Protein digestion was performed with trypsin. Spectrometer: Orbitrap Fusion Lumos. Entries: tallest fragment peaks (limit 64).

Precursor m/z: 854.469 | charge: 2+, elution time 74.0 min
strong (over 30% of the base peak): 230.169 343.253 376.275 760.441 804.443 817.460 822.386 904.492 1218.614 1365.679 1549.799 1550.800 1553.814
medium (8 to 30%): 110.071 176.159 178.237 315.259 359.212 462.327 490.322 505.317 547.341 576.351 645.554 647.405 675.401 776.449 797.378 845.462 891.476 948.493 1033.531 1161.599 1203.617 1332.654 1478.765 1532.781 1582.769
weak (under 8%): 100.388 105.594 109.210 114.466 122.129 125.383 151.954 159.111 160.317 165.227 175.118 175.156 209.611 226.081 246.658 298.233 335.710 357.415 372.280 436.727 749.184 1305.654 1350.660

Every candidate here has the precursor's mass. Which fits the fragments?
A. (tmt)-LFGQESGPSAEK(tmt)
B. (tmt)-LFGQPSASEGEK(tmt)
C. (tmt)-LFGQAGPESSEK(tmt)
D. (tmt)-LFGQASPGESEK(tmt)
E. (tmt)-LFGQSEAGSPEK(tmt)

It is A, (tmt)-LFGQESGPSAEK(tmt). Count of matched b and y ions: 19 for A, 12 for B, 12 for C, 12 for D and 14 for E.

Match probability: 99%
Peak assignments:
230.169 → cleaved tag
315.259 → a1
343.253 → b1
376.275 → y1
462.327 → a2
490.322 → b2
505.317 → y2
547.341 → b3
576.351 → y3
647.405 → a4
675.401 → b4
760.441 → y5
776.449 → a5
804.443 → b5
817.460 → y6
845.462 → precursor-H2O 2+
891.476 → b6
904.492 → y7
948.493 → b7
1033.531 → y8
1161.599 → y9
1203.617 → b10
1218.614 → y10
1332.654 → b11
1365.679 → y11